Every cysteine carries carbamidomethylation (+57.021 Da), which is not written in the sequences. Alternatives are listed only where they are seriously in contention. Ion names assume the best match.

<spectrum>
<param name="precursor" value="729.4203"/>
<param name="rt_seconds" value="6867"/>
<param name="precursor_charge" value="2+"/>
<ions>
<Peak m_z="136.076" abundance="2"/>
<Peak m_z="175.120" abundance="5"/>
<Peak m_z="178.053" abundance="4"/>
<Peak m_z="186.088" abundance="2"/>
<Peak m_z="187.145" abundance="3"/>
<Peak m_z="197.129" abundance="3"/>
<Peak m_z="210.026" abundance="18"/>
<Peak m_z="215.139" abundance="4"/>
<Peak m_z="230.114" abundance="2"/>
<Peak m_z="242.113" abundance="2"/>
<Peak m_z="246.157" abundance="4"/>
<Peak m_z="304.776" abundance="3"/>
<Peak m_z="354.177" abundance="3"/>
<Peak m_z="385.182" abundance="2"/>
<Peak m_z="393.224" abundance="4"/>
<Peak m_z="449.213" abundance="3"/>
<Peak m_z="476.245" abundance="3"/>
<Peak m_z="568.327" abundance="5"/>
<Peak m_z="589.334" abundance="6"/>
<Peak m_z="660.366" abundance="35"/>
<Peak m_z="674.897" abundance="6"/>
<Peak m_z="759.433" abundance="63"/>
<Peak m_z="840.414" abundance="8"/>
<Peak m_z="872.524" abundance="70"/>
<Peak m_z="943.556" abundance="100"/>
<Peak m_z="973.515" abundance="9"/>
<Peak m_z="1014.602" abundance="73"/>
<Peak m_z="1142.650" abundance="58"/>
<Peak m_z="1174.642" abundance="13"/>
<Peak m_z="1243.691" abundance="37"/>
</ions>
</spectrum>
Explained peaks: {"y1 +R": 175.120, "y2 +A": 246.157, "y4 +TE": 476.245, "y5 +I": 589.334, "y6 +A": 660.366, "y7 +V": 759.433, "y8 +L": 872.524, "y9 +A": 943.556, "y10 +A": 1014.602, "y12 +GA": 1142.650, "y13 +T": 1243.691, "b2 +LT": 215.139, "b2-18": 197.129, "a2": 187.145, "int. TGA": 230.114}
Candidate peptides:
- LTTGAAALVAITEAR (confident, 99%)
Mods: none | Elemental formula: C63H112N18O21 | Calculated monoisotopic mass: 1456.8249 Da | Error: +0.8 ppm | Bonds covered: 11 of 14 | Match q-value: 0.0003 | Source protein: SAC domain-containing protein (CHLRE_09g388750v5, A0A2K3DDN4) | Location: 69-83 | Taxon: Chlamydomonas reinhardtii | Precursor neutral mass: 1456.826 Da | Residues whose order the peaks leave open: L1-T2, G4-A5, T12-E13

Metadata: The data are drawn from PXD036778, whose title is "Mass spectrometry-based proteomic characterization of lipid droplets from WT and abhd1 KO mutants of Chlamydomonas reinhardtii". The sample was obtained from Chlamydomonas reinhardtii. Lipid droplets were isolated from nitrogen-starved Chlamydomonas reinhardtii wild type and two abhd1 insertional knockout mutants. Label-free proteomics compares the LD protein composition between the mutants and wild type, with three replicates each. Experimental condition: material: isolated lipid droplets; treatment: nitrogen starvation; genotype: abhd1-1 knockout. Digested with trypsin. Acquisition was done on Q Exactive HF.